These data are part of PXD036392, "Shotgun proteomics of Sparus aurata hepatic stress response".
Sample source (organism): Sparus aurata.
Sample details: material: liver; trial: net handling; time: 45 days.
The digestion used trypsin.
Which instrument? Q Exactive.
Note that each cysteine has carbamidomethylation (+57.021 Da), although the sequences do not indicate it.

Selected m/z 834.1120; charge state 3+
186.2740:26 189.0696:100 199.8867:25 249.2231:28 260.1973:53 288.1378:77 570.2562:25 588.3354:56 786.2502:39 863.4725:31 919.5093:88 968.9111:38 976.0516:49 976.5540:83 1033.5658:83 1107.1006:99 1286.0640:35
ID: MGVFDLLQTRPGLDAAQVAQELK
Assignment confidence: 0.90
Modifications: none
Formula: C110H182N30O34S
Theoretical neutral mass: 2499.3155 Da
Bonds covered: 7 of 22
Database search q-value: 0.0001
Marked peaks: 189.07 = b2 | 260.20 = y2 | 288.14 = b3 | 588.34 = y5 | 919.51 = y17 2+ | 976.05 = y18 2+ | 976.55 = y18 2+ iso1 | 1033.57 = y19 2+ | 1107.10 = y20 2+